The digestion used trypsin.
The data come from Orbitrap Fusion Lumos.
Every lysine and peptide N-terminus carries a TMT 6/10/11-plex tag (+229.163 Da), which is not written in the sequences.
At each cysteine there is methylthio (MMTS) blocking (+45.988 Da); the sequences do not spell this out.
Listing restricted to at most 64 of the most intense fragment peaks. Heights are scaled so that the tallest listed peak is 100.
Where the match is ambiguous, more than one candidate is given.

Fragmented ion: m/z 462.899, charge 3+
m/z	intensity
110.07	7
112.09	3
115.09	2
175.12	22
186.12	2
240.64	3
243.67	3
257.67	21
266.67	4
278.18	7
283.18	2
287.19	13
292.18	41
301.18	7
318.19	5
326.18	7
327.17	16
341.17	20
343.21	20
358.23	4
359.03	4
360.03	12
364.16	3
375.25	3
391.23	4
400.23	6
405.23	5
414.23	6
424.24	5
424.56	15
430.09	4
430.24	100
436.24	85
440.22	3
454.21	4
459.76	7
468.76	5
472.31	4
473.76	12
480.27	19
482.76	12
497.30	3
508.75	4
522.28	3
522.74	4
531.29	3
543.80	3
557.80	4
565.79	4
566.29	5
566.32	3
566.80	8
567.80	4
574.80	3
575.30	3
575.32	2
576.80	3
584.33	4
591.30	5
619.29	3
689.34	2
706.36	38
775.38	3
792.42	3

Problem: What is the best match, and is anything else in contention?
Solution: {"GARS[Phospho]PEHPAR": "secure"}

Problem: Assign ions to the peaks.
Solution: immonium H at 110.07; immonium R-NH3 at 112.09; y1 at 175.12; y4(2+) at 240.64; b3(2+) at 257.67; b4-H3PO4(2+) at 292.18; y3-NH3 at 326.18; b4(2+) at 341.17; y3 at 343.21; b2 at 358.23; int. PEH at 364.16; b6-H3PO4(2+) at 405.23; precursor-H3PO4(3+) at 430.24; b6(2+) at 454.21; b7-H3PO4(2+) at 473.76; y4 at 480.27; b3-NH3 at 497.30; b8-H3PO4(2+) at 522.28; b7(2+) at 522.74; b9-H3PO4(2+) at 557.80; y5-H2O at 591.30; y6-NH3 at 689.34; y6 at 706.36; y7-H3PO4 at 775.38

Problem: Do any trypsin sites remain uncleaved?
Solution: Yes, 1: after R3.

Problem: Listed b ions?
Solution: b2, b3, b4, b6 and b7.

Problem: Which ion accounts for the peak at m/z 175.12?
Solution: m/z 175.12 corresponds to y1, i.e. the last residue (R), charge 1+.

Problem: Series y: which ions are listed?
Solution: y1, y3, y4 and y6.